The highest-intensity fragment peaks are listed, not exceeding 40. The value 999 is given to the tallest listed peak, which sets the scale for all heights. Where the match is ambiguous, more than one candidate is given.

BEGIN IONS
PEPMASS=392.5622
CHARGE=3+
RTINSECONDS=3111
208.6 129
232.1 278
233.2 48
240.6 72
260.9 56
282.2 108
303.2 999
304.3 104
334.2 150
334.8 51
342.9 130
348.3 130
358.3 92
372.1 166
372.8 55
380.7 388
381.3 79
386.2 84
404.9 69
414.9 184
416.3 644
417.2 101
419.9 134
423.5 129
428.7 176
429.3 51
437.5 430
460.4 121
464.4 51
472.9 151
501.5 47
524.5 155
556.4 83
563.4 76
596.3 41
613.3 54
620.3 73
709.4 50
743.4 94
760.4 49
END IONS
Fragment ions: 232.1 is y2, 303.2 is y3, 416.3 is y4, 208.6 is y4++, 563.4 is y5, 282.2 is y5++, 620.3 is y6, 460.4 is y9++, 524.5 is y10++, 556.4 is b5, 613.3 is b6, 760.4 is b7, 380.7 is b7++, 437.5 is b8++, 472.9 is b9++, 501.5 is b10++, 417.2 is y4 M+1
Call: KKPMAGFIAGR
Confidence: 99%
Modifications: none | Molecular formula: C53H90N16O12S | Monoisotopic mass: 1174.6645 Da | Precursor error: +0.2 ppm | Bond coverage: 8 of 10 | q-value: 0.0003 | Precursor neutral mass: 1174.665 Da

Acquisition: The sample was digested using trypsin. Acquisition: CID on LTQ Orbitrap. Fragment masses are of low resolution, good to about 0.5 m/z.